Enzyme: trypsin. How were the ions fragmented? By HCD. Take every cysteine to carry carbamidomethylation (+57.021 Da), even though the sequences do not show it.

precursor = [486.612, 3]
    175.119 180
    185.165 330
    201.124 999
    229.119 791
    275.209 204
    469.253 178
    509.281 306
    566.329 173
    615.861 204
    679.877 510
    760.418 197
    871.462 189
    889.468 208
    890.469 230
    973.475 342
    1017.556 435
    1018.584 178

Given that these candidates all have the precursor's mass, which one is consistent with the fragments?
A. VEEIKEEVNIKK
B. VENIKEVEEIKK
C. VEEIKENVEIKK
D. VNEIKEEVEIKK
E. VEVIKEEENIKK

It is E, VEVIKEEENIKK. b and y ions with a match: 3 for A, 3 for B, 3 for C, 2 for D and 7 for E.

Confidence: very strong
Peak labels: 201.124 (a2), 229.119 (b2), 275.209 (y2), 509.281 (y8++), 679.877 (y11++), 760.418 (y6), 871.462 (y7-H2O), 889.468 (y7), 890.469 (y7 isotope), 1017.556 (y8)